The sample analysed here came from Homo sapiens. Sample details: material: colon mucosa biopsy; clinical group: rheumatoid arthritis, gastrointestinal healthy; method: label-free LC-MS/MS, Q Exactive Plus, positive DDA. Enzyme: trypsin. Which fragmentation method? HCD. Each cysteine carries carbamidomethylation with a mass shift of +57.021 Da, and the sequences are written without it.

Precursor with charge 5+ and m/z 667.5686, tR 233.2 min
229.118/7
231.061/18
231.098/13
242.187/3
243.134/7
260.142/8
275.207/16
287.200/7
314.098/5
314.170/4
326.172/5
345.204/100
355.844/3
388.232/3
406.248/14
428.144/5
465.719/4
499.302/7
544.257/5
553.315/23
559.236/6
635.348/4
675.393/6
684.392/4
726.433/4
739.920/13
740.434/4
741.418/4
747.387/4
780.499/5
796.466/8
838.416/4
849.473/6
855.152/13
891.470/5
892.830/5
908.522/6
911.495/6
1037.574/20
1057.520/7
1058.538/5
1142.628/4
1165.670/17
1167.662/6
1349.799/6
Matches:
- VIDDTNITRLQLETEIEALKEELLFMKK picked at isotope +1	90%
Modified residues: none; Monoisotopic mass: 3331.7949 Da; Backbone bonds with an ion: 12 of 27; Source protein: Keratin, type I cytoskeletal 18 (KRT18, P05783); Location: 188-215; Taxon: Homo sapiens; Precursor neutral mass: 3332.807 Da (M+1 peak)
Ions assigned: 553.315 -> y4, 1037.574 -> y8, 1165.670 -> y9, 275.207 -> y2, 406.248 -> y3, 739.920 -> y12^2, 796.466 -> y13^2, 499.302 -> internal-TRLQ, 908.522 -> y7, 1349.799 -> y11, 911.495 -> y15^2, 675.393 -> y11^2, 544.257 -> b5, 635.348 -> b11^2, 747.387 -> b13-H2O^2, 314.170 -> internal-IEA